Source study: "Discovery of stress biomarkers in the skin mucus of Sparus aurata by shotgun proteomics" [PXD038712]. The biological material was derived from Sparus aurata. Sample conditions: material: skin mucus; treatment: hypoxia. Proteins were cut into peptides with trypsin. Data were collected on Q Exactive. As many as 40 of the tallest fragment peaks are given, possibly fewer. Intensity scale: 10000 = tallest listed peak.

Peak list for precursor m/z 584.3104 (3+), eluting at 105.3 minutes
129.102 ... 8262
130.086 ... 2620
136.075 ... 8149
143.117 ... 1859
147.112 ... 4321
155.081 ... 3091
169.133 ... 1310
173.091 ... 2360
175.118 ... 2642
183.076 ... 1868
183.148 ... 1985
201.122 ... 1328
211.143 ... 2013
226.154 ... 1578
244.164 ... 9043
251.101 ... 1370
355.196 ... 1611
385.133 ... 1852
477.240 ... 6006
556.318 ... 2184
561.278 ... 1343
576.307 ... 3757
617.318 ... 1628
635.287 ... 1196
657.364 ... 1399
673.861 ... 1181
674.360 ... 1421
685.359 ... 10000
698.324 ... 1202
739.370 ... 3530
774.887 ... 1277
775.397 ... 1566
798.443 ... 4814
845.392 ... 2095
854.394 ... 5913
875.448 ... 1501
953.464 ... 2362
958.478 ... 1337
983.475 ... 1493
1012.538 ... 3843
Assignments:
ion	m/z
y1 +R	175.118
y4 +STN	477.240
y5 +V	576.307
y6 +Y	739.370
y7 +D	854.394
y8 +V	953.464
b5	556.318
b6 +E	685.359
b7 +L	798.443
b9 +VD	1012.538
a6	657.364
int. AT-H2O	155.081
int. AT	173.091
Y immonium	136.075
First choice: RATLNELVDYVSTNR (prob. 99%)
Modified residues: none; Elemental formula: C74H123N23O26; Precursor mass error: +4.8 ppm; Share of listed intensity explained: 51%; Bond coverage: 8 of 14; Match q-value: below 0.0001; Source protein: Serine/threonine protein phosphatase 2A regulatory subunit (PPP2R5A, A0A671VE42); Residues: 87-101; Precursor neutral mass: 1749.909 Da